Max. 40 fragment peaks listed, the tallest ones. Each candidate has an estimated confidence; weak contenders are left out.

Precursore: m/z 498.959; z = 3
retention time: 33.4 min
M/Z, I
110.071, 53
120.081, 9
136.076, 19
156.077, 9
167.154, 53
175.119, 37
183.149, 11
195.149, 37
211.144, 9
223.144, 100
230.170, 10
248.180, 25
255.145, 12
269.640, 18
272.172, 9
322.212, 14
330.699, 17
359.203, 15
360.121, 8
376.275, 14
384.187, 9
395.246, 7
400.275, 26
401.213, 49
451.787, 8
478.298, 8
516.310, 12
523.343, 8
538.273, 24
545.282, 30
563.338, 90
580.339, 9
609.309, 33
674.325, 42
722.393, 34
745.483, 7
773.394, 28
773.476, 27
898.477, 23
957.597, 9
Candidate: (+229.16)-GIYPILAHPER
Assignment confidence: secure
Chemical formula: C67[13C]4H112N17[15N]O17
Theoretical neutral mass: 1493.8557 Da
Cleavages seen: 7 of 10
Order taken from the database: G1-I2, P4-I5, P9-E10
Assigned peaks: b3 = 563.34; imm. H = 110.07; y3 = 401.21; y1 = 175.12; y6 = 722.39; y5 = 609.31; b5 = 773.48; b2 = 400.28; y4 = 538.27; imm. Y = 136.08; y4^2 = 269.64; int. PI-28 = 183.15; whole tag = 230.17; int. PI = 211.14; y3-17 = 384.19; b7 = 957.60; a5 = 745.48

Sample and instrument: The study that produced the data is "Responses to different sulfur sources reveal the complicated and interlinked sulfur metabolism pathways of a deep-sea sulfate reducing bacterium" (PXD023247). The analysed material came from Oceanidesulfovibrio marinus. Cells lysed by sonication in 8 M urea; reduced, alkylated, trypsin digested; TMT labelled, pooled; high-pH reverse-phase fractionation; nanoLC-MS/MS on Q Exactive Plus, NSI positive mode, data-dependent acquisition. Sample details: run type: fraction series; strain: CS1; material: cells. Proteolysis was carried out with trypsin. Acquisition details: instrument Q Exactive Plus, fragmentation HCD.